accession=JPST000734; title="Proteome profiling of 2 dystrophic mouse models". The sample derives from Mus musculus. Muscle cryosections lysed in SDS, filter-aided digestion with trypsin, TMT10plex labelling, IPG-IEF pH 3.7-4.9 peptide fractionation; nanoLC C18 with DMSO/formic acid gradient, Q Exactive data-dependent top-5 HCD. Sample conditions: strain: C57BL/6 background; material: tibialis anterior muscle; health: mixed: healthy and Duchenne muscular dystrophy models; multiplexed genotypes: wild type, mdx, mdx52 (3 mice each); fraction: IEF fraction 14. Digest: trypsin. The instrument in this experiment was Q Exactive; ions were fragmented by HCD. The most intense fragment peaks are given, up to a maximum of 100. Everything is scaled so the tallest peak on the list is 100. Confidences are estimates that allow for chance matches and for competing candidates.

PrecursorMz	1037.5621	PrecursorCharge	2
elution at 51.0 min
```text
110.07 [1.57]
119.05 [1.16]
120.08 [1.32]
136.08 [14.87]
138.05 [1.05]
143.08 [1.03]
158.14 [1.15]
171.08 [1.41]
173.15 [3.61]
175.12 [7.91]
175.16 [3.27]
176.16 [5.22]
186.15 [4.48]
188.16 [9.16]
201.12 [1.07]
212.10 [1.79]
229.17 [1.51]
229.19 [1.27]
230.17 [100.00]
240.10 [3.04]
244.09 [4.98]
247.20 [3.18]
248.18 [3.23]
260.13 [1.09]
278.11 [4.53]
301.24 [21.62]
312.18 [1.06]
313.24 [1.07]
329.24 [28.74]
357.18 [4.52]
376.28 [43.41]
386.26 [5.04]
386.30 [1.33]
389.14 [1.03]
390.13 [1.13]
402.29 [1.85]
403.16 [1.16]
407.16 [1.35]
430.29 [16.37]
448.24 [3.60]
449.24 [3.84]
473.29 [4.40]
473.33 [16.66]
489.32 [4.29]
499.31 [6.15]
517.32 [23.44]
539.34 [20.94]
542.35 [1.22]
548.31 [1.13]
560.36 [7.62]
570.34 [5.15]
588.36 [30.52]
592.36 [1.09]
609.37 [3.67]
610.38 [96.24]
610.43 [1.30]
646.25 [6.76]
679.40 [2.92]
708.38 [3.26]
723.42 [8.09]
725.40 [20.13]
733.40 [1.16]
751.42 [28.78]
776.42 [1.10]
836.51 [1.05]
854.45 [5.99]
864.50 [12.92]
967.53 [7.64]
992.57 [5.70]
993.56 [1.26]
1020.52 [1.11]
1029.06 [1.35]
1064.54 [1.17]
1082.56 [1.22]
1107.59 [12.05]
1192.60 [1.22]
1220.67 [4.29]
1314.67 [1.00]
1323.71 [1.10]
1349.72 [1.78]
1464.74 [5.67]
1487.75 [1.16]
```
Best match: (tmt)-VTSAYLQDIEN(deam)AYK(tmt)
Conf.: 99%
Competing matches: none
Precursor mass error: +2.9 ppm
Share of listed intensity explained: 81%
Species: Mus musculus
Precursor neutral mass: 2073.110 Da
Order not shown by the fragments: none
Explained peaks: 136.08: immonium Y, 230.17: tag ion, 244.09: int QD, 260.13: int TSA, 301.24: a1, 329.24: b1, 357.18: int LQD, 376.28: y1, 402.29: a2, 430.29: b2, 489.32: a3, 499.31: b3-H2O, 517.32: b3, 539.34: y2, 560.36: a4, 570.34: b4-H2O, 588.36: b4, 592.36: y3-H2O, 610.38: y3, 708.38: y4-NH3, 723.42: a5, 725.40: y4, 733.40: b5-H2O, 751.42: b5, 836.51: a6, 854.45: y5, 864.50: b6, 967.53: y6, 992.57: b7, 1064.54: y7-H2O, 1082.56: y7, 1107.59: b8, 1192.60: y8-H2O, 1220.67: b9, 1323.71: y9, 1349.72: b10, 1464.74: b11